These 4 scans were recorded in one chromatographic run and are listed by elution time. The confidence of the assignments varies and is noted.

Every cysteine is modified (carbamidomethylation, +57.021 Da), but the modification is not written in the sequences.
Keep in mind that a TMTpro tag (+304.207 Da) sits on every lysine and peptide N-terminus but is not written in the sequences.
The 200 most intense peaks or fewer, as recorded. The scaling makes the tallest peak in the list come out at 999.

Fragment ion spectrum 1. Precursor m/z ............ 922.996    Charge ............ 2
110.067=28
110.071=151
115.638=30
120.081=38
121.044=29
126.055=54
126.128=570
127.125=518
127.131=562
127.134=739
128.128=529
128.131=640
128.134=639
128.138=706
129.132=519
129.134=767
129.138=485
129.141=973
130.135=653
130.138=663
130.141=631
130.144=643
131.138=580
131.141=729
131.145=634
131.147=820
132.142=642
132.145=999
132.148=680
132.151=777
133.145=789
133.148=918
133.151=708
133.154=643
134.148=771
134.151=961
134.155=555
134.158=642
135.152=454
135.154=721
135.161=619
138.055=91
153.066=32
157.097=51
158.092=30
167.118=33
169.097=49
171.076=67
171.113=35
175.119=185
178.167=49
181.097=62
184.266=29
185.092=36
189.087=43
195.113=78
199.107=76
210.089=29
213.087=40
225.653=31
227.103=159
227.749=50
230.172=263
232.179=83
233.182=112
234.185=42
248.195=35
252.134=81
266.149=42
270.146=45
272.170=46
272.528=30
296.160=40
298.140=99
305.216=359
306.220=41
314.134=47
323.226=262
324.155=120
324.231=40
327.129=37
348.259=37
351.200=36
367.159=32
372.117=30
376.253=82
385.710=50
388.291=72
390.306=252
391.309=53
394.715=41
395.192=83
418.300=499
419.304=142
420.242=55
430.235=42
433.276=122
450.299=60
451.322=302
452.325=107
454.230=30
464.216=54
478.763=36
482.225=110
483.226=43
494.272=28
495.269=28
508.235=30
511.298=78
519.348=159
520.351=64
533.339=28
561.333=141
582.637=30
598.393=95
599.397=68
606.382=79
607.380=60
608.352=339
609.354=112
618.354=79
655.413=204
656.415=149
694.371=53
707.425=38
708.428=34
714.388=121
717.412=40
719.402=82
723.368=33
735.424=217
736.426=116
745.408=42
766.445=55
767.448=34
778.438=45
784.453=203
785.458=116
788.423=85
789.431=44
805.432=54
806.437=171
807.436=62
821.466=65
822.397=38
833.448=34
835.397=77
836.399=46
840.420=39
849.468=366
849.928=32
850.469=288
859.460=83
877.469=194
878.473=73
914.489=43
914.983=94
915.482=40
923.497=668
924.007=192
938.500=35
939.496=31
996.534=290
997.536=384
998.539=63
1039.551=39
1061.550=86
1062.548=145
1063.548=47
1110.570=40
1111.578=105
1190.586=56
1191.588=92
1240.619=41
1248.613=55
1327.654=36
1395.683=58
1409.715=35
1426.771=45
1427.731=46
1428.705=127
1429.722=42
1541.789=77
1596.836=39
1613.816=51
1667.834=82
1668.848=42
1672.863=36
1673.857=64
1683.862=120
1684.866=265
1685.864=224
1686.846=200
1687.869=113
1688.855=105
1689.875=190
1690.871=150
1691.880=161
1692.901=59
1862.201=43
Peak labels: 451.322 [y1 +K] | 598.393 [y2 +F] | 655.413 [y3 +G] | 784.453 [y4 +E] | 996.534 [y6 +PD] | 1110.570 [y7 +N] | 418.300 [b1 +I] | 519.348 [b2 +T] | 606.382 [b3 +S] | 735.424 [b4 +E] | 849.468 [b5 +N] | 1061.550 [b7 +PD] | 1190.586 [b8 +E] | 766.445 [y4-18] | 717.412 [b4-18] | 390.306 [a1] | 707.425 [a4] | 914.489 [prec-17^2] | 327.129 [internal NPD] | 120.081 [imm. F] | 305.216 [cleaved tag] | 126.128 [reporter] | 127.125 [reporter] | 127.131 [reporter] | 127.134 [reporter] | 128.128 [reporter] | 128.131 [reporter] | 128.134 [reporter] | 128.138 [reporter] | 129.132 [reporter] | 129.134 [reporter] | 129.138 [reporter] | 129.141 [reporter] | 130.135 [reporter] | 130.138 [reporter] | 130.141 [reporter] | 130.144 [reporter] | 131.138 [reporter] | 131.141 [reporter] | 131.145 [reporter] | 131.147 [reporter] | 132.142 [reporter] | 132.145 [reporter] | 132.148 [reporter] | 132.151 [reporter] | 133.145 [reporter] | 133.148 [reporter] | 133.151 [reporter] | 133.154 [reporter] | 134.148 [reporter] | 134.151 [reporter] | 134.155 [reporter] | 134.158 [reporter] | 135.152 [reporter] | 135.154 [reporter] | 135.161 [reporter] | 306.220 [cleaved tag iso1] | 391.309 [a1 iso1] | 419.304 [b1 iso1] | 452.325 [y1 iso1] | 520.351 [b2 iso1] | 599.397 [y2 iso1] | 607.380 [b3 iso1] | 656.415 [y3 iso1] | 708.428 [a4 iso1] | 736.426 [b4 iso1] | 767.448 [y4-18 iso1] | 785.458 [y4 iso1] | 850.469 [b5 iso1] | 914.983 [prec-17^2 iso1] | 915.482 [prec-17^2 iso2]
First choice: ITSENPDEGFK, probability 99%
Monoisotopic mass: 1843.9813 Da

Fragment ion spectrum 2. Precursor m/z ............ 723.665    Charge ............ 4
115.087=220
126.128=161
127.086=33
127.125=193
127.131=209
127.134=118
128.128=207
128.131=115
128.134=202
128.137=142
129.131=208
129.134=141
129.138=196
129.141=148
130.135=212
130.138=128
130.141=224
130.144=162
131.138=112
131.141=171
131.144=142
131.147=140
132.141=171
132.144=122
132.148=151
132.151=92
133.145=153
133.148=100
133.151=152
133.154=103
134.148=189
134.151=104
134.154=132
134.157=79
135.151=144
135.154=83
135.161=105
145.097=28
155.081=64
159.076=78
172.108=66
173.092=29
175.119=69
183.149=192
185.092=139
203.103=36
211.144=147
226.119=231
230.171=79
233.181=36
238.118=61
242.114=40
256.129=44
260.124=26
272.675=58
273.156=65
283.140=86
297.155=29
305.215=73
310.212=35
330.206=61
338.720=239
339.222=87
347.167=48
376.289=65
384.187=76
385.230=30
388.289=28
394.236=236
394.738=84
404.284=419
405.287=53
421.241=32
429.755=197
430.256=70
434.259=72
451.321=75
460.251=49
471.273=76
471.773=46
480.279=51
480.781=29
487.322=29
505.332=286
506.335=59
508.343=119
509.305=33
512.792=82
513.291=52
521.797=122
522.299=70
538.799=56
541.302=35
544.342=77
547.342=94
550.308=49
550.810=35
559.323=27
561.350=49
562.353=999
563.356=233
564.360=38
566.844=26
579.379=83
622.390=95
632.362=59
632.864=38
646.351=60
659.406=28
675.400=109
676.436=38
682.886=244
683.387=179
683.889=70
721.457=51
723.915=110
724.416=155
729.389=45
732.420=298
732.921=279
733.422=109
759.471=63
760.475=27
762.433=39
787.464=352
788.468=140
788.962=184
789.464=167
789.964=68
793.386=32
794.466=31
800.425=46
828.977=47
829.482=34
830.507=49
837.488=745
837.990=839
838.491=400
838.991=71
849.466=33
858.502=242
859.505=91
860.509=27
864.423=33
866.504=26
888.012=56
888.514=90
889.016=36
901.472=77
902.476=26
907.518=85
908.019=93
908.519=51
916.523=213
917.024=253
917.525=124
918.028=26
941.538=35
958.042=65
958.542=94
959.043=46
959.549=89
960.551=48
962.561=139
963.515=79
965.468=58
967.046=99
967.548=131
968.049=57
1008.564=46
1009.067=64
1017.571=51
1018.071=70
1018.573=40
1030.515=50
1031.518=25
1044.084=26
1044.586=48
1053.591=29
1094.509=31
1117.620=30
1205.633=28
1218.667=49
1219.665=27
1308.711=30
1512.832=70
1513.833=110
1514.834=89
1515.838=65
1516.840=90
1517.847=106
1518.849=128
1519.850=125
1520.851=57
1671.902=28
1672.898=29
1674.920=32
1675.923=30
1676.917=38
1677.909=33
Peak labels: 451.321 [y1 +K] | 508.343 [y2 +G] | 579.379 [y3 +A] | 794.466 [y5 +SQ] | 962.561 [y7 +PA] | 566.844 [y8^2 +R(me)] | 632.362 [y9^2 +M] | 682.886 [y10^2 +T] | 732.420 [y11^2 +V] | 788.962 [y12^2 +L] | 837.488 [y13^2 +P] | 888.012 [y14^2 +T] | 916.523 [y15^2 +G] | 967.046 [y16^2 +T] | 1017.571 [y17^2 +T] | 404.284 [b1 +V] | 505.332 [b2 +T] | 562.353 [b3 +G] | 659.406 [b4 +P] | 787.464 [b5 +Q] | 858.502 [b6 +A] | 1117.620 [b9 +TTG] | 1218.667 [b10 +T] | 828.977 [y13-17^2] | 907.518 [y15-18^2] | 958.042 [y16-18^2] | 958.542 [y16-17^2] | 1008.564 [y17-18^2] | 1009.067 [y17-17^2] | 1044.084 [y18-18^2] | 1044.586 [y18-17^2] | 487.322 [b2-18] | 544.342 [b3-18] | 941.538 [b7-18] | 376.289 [a1] | 759.471 [a5] | 830.507 [a6] | 127.086 [internal GP-28] | 145.097 [internal AT-28] | 155.081 [internal GP] | 159.076 [internal TG] | 173.092 [internal AT] | 183.149 [internal PL-28] | 185.092 [internal TT-18] | 203.103 [internal TT] | 211.144 [internal PL] | 226.119 [internal PQ] | 238.118 [internal TGP-18] | 242.114 [internal TTG-18] | 256.129 [internal TGP] | 260.124 [internal TTG] | 283.140 [internal GPQ] | 297.155 [internal PQA] | 310.212 [internal PLV] | 384.187 [internal TGPQ] | 305.215 [cleaved tag] | 126.128 [reporter] | 127.125 [reporter] | 127.131 [reporter] | 127.134 [reporter] | 128.128 [reporter] | 128.131 [reporter] | 128.134 [reporter] | 128.137 [reporter] | 129.131 [reporter] | 129.134 [reporter] | 129.138 [reporter] | 129.141 [reporter] | 130.135 [reporter] | 130.138 [reporter] | 130.141 [reporter] | 130.144 [reporter] | 131.138 [reporter] | 131.141 [reporter] | 131.144 [reporter] | 131.147 [reporter] | 132.141 [reporter] | 132.144 [reporter] | 132.148 [reporter] | 132.151 [reporter] | 133.145 [reporter] | 133.148 [reporter] | 133.151 [reporter] | 133.154 [reporter] | 134.148 [reporter] | 134.151 [reporter] | 134.154 [reporter] | 134.157 [reporter] | 135.151 [reporter] | 135.154 [reporter] | 135.161 [reporter] | 405.287 [b1 iso1] | 506.335 [b2 iso1] | 563.356 [b3 iso1] | 564.360 [b3 iso2] | 632.864 [y9^2 iso1] | 683.387 [y10^2 iso1] | 683.889 [y10^2 iso2] | 732.921 [y11^2 iso1] | 733.422 [y11^2 iso2] | 760.475 [a5 iso1] | 788.468 [b5 iso1] | 789.464 [y12^2 iso1] | 789.964 [y12^2 iso2] | 829.482 [y13-17^2 iso1] | 837.990 [y13^2 iso1] | 838.491 [y13^2 iso2] | 838.991 [y13^2 iso3] | 859.505 [b6 iso1] | 860.509 [b6 iso2] | 888.514 [y14^2 iso1] | 889.016 [y14^2 iso2] | 908.019 [y15-18^2 iso1] | 908.519 [y15-18^2 iso2] | 917.024 [y15^2 iso1] | 917.525 [y15^2 iso2] | 918.028 [y15^2 iso3] | 959.043 [y16-17^2 iso1] | 959.549 [y16-17^2 iso2] | 967.548 [y16^2 iso1] | 968.049 [y16^2 iso2] | 1018.071 [y17^2 iso1] | 1018.573 [y17^2 iso2] | 1219.665 [b10 iso1]
First choice: VTGPQATTGTPLVTMR(me)PASQAGK, probability 85%
Monoisotopic mass: 2890.6196 Da
Protein match: Host cell factor 1 (HCFC1, P51610)
Location: 489-511
Taxon: Homo sapiens

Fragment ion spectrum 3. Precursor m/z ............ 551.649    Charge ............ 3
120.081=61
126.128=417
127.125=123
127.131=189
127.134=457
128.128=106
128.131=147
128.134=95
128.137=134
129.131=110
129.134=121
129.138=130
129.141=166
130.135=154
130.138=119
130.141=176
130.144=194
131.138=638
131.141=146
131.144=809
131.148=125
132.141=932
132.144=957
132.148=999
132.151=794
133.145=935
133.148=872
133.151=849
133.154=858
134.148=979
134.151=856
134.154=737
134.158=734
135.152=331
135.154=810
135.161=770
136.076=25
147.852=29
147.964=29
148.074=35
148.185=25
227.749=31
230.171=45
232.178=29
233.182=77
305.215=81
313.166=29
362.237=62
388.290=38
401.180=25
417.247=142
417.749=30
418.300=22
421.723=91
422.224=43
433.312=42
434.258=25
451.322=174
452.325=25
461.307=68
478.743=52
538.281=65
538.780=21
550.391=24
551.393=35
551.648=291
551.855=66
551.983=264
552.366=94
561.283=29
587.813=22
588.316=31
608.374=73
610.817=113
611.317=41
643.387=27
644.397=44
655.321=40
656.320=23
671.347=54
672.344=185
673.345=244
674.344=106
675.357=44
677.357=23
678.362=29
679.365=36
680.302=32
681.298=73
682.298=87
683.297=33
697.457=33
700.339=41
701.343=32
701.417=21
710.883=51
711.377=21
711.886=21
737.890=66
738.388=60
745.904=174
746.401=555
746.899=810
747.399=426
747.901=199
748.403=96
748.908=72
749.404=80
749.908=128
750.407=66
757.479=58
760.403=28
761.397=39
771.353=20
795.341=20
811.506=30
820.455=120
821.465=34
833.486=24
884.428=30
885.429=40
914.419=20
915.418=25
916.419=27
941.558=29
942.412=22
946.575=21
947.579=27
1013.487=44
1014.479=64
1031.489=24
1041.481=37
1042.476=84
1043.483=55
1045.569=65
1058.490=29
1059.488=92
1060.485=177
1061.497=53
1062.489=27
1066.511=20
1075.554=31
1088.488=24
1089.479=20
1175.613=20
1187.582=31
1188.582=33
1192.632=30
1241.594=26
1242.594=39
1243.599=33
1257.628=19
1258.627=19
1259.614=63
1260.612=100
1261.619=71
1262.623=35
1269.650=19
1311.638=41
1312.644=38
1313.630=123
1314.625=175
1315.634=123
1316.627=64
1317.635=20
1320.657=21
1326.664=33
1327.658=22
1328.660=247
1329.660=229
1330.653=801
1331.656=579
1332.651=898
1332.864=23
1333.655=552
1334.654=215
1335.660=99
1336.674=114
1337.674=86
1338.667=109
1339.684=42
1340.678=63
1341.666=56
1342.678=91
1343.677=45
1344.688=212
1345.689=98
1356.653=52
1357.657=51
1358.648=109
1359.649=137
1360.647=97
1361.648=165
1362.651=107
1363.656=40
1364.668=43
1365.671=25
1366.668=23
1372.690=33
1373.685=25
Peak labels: no assignments
First choice: not identified

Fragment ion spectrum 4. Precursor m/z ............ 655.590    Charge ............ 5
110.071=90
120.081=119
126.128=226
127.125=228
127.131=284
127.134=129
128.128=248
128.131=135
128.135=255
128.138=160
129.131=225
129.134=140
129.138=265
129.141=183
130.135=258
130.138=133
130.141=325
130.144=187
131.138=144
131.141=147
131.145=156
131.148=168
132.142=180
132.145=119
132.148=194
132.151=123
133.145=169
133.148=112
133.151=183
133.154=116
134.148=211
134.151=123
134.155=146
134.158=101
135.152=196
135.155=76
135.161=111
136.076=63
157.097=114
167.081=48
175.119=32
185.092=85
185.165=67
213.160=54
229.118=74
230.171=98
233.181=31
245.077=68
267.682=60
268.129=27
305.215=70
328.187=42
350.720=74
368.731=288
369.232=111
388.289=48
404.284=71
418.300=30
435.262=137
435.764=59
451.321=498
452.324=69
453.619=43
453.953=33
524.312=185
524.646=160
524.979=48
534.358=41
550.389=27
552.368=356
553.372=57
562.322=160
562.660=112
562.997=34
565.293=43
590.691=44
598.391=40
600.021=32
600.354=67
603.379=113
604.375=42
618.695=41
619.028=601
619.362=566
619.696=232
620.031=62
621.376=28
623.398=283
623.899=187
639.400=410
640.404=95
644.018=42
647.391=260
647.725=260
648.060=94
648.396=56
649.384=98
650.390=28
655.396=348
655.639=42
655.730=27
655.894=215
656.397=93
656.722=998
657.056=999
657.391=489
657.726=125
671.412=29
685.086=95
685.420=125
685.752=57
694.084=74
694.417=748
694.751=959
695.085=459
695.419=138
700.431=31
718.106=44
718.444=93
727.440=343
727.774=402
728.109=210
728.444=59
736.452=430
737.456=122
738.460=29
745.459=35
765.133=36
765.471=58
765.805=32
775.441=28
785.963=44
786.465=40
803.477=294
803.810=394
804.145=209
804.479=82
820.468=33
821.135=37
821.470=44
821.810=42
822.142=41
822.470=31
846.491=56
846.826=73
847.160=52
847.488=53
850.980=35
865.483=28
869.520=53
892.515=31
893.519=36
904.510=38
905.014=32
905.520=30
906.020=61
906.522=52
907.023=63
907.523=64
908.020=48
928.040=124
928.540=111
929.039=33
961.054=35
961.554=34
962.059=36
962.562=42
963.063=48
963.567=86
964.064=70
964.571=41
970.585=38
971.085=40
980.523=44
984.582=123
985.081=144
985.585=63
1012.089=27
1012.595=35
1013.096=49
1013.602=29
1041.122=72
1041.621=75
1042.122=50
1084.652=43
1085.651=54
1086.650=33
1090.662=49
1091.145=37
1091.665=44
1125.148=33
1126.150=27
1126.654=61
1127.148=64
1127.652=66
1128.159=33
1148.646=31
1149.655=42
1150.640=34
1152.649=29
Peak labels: 451.321 [y1 +K] | 552.368 [y2 +T] | 639.400 [y3 +S] | 736.452 [y4 +P] | 368.731 [y4^2] | 980.523 [y6 +DE] | 404.284 [b1 +V] | 869.520 [b5] | 435.262 [b5^2] | 453.619 [b7^3 +GK] | 785.963 [b9^2 +PD] | 524.312 [b9^3] | 562.322 [b10^3 +N] | 600.021 [b11^3 +L] | 928.040 [b12^2 +G] | 619.028 [b12^3] | 984.582 [b13^2 +L] | 1041.122 [b14^2 +L] | 694.417 [b14^3] | 1090.662 [b15^2 +V] | 727.440 [b15^3] | 765.133 [b16^3 +L] | 803.477 [b17^3 +D] | 846.491 [b18^3 +E] | 534.358 [y2-18] | 267.682 [y2-18^2] | 718.444 [y4-18] | 671.412 [b7-17^2] | 157.097 [internal PS-28] | 167.081 [internal PS-18] | 185.092 [internal PS] | 185.165 [internal LV-28] | 213.160 [internal LV] | 229.118 [internal LD] | 245.077 [internal DE] | 328.187 [internal VLD] | 305.215 [cleaved tag] | 126.128 [reporter] | 127.125 [reporter] | 127.131 [reporter] | 127.134 [reporter] | 128.128 [reporter] | 128.131 [reporter] | 128.135 [reporter] | 128.138 [reporter] | 129.131 [reporter] | 129.134 [reporter] | 129.138 [reporter] | 129.141 [reporter] | 130.135 [reporter] | 130.138 [reporter] | 130.141 [reporter] | 130.144 [reporter] | 131.138 [reporter] | 131.141 [reporter] | 131.145 [reporter] | 131.148 [reporter] | 132.142 [reporter] | 132.145 [reporter] | 132.148 [reporter] | 132.151 [reporter] | 133.145 [reporter] | 133.148 [reporter] | 133.151 [reporter] | 133.154 [reporter] | 134.148 [reporter] | 134.151 [reporter] | 134.155 [reporter] | 134.158 [reporter] | 135.152 [reporter] | 135.155 [reporter] | 135.161 [reporter] | 369.232 [y4^2 iso1] | 435.764 [b5^2 iso1] | 452.324 [y1 iso1] | 453.953 [b7^3 iso1] | 524.646 [b9^3 iso1] | 524.979 [b9^3 iso2] | 553.372 [y2 iso1] | 562.660 [b10^3 iso1] | 562.997 [b10^3 iso2] | 600.354 [b11^3 iso1] | 619.362 [b12^3 iso1] | 619.696 [b12^3 iso2] | 620.031 [b12^3 iso3] | 640.404 [y3 iso1] | 694.751 [b14^3 iso1] | 695.085 [b14^3 iso2] | 695.419 [b14^3 iso3] | 727.774 [b15^3 iso1] | 728.109 [b15^3 iso2] | 728.444 [b15^3 iso3] | 737.456 [y4 iso1] | 738.460 [y4 iso2] | 765.471 [b16^3 iso1] | 765.805 [b16^3 iso2] | 786.465 [b9^2 iso1] | 803.810 [b17^3 iso1] | 804.145 [b17^3 iso2] | 804.479 [b17^3 iso3] | 846.826 [b18^3 iso1] | 847.160 [b18^3 iso2] | 847.488 [b18^3 iso3] | 928.540 [b12^2 iso1] | 929.039 [b12^2 iso2] | 985.081 [b13^2 iso1] | 985.585 [b13^2 iso2] | 1041.621 [b14^2 iso1] | 1042.122 [b14^2 iso2]
First choice: VPRPDGKPDNLGLLVLDEPSTK isolated at M+1, probability 99%
Monoisotopic mass: 3271.8962 Da
Protein match: Intraflagellar transport protein 46 homolog (IFT46, Q9NQC8)
Location: 119-140
Taxon: Homo sapiens

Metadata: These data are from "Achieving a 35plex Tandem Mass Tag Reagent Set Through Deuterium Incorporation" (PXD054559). The sample comes from Homo sapiens. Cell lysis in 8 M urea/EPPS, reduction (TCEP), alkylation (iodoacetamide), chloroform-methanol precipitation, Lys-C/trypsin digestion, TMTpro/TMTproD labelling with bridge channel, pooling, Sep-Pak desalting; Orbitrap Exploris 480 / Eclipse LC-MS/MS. Experimental condition: material: cells. Cleavage enzyme: trypsin. Fragment ions were generated by HCD.